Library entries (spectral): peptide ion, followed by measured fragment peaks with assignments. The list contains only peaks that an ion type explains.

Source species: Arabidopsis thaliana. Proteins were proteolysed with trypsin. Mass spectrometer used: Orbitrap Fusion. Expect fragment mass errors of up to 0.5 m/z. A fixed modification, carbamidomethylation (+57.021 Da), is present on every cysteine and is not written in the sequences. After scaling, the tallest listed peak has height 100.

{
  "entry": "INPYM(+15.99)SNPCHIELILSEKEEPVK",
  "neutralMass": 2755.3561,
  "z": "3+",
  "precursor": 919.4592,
  "mz_values": [343.15, 757.11, 843.88, 912.45, 945.49, 961.09, 1018.19, 1058.57, 1059.63, 1061.61, 1134.85, 1171.60, 1216.69, 1265.41, 1413.69],
  "intensity_values": [43, 29, 100, 28, 75, 72, 30, 69, 37, 77, 27, 38, 31, 46, 29],
  "assignment": ["y_3", "y_19^3", "y_21^3", "y_15^2", "y_8", "y_16^2", "y_17^2", "y_9", "y_9 isotope", "y_18^2", "y_19^2 or b_19-17^2", "y_10", "y_20^2", "y_21^2", "y_12"]
}
Assignment confidence: near certain, 99%

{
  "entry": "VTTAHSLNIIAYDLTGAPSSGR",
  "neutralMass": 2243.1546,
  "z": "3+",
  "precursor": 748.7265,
  "mz_values": [136.06, 469.40, 486.20, 503.28, 504.31, 526.01, 574.36, 631.33, 632.35, 732.36, 733.44, 824.47, 845.39, 846.46, 937.52, 938.54, 960.45, 961.55, 1022.60, 1050.56, 1051.48, 1121.58, 1122.60, 1123.53, 1194.66, 1195.57, 1399.61],
  "intensity_values": [20, 23, 15, 75, 21, 21, 21, 83, 28, 85, 31, 50, 38, 15, 100, 50, 41, 23, 22, 36, 26, 35, 24, 32, 30, 15, 16],
  "assignment": ["imm. Y", "b_9^2", "y_5-17", "y_5", "y_5 isotope", "b_10^2", "y_6", "y_7", "y_7 isotope", "y_8", "y_8 isotope", "b_8 or y_16^2", "y_9", "y_9 isotope", "b_9", "b_9 isotope", "y_10", "y_10 isotope", "y_20^2 or a_10", "b_10", "b_10 isotope", "b_11", "b_11 isotope", "y_11", "y_12", "y_12 isotope", "b_13"]
}
Assignment confidence: near certain, 99%